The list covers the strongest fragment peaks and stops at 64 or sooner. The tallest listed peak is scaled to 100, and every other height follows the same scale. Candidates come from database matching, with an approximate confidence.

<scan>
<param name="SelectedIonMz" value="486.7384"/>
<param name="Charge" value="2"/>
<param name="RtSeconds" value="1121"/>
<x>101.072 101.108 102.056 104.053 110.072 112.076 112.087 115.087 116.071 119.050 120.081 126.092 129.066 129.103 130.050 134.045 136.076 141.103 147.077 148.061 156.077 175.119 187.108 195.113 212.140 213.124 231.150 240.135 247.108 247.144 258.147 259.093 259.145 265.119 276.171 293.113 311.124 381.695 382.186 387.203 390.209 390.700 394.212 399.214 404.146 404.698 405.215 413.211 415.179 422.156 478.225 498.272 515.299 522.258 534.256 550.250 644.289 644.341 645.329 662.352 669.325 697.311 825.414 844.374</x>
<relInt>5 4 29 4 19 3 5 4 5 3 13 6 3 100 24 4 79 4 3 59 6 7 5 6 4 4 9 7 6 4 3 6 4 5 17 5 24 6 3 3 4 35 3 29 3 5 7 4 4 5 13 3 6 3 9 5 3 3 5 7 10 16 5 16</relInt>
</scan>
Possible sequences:
1. KFKEEYE 95%
Modifications: none
Monoisotopic mass: 971.4600 Da
Precursor error: +2.3 ppm
Share of listed intensity explained: 54%
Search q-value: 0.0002
Neutral mass: 971.462 Da
Order not shown by the fragments: K3-E5
Ion assignments: immonium Y (136.076), y(1) (148.061), immonium E (102.056), y(2) (311.124), y(1)-H2O (130.050), b(2) (276.171), y(5) (697.311), y(6) (844.374), immonium F (120.081), precursor-NH3++ (478.225), internal FKEE (534.256), b(5) (662.352), internal FKE (405.215), internal KE-H2O (240.135), internal EE (259.093), b(4)-H2O (515.299), y(2)-H2O (293.113), b(6) (825.414), y(3)-H2O (422.156), b(6)-NH3++ (404.698), b(5)-NH3 (645.329), internal KEEY (550.250), a(1) (101.108), b(6)++ (413.211), b(2)-NH3 (259.145), b(5)-H2O (644.341), internal KE (258.147), internal FKE-H2O (387.203)

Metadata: The sample is from Macrostomum lignano. Sample details: strain: DV1; material: tail tissue; extract: deglycosylated. Digestion was done with Lys-N. The mass spectrometer used was Q Exactive, with HCD as the fragmentation method.